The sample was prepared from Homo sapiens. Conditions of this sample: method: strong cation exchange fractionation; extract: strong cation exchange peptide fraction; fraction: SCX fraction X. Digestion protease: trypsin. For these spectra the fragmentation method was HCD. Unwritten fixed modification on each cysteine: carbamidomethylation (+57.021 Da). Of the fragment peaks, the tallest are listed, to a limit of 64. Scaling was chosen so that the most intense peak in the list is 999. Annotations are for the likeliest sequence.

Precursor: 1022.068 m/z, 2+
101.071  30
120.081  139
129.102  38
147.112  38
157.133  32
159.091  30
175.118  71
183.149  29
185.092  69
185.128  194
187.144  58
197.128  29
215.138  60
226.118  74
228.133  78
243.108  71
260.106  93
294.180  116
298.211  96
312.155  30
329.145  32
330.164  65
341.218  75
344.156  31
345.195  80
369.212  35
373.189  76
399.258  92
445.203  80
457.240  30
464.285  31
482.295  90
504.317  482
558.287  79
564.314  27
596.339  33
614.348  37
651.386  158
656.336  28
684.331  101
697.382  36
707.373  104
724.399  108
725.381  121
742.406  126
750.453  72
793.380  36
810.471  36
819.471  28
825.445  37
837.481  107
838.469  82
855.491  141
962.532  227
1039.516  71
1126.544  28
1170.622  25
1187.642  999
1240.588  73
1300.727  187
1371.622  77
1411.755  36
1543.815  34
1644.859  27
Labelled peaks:
- y1 +K, 147.11
- y2 +F, 294.18
- y4 +PL, 504.32
- y5 +F, 651.39
- y6 +V, 750.45
- y8 +PD, 962.53
- y10 +PQ, 1187.64
- y11 +L, 1300.73
- b2 +AL, 185.13
- b3 +L, 298.21
- b4 +T, 399.26
- b6 +TN, 614.35
- b7 +Q, 742.41
- b8 +L, 855.49
- y1-H2O, 129.10
- y10-NH3, 1170.62
- y12-NH3, 1411.76
- b5-H2O, 482.30
- b6-H2O, 596.34
- b7-H2O, 724.40
- b7-NH3, 725.38
- b8-H2O, 837.48
- b8-NH3, 838.47
- a2, 157.13
- internal LT-CO, 187.14
- internal LT-H2O, 197.13
- internal LT, 215.14
- internal PQ, 226.12
- internal NQ, 243.11
- internal PDV, 312.16
- internal TNQ, 344.16
- internal TTNQ, 445.20
- internal TNQL, 457.24
- internal PQPDVF, 684.33
- immonium Q, 101.07
- immonium F, 120.08
Candidate: ALLTTNQLPQPDVFPLFK picked at isotope +1 90%
Modifications: none
Monoisotopic mass: 2041.1248 Da
Matched intensity: 75%
Bond coverage: 12 of 17
Protein: Protein AATF (AATF, Q9NY61)
Location: 247-264
Species: Homo sapiens
Residues the ladder does not order: A1-L2, T5-N6, P9-Q10, P11-D12, P15-L16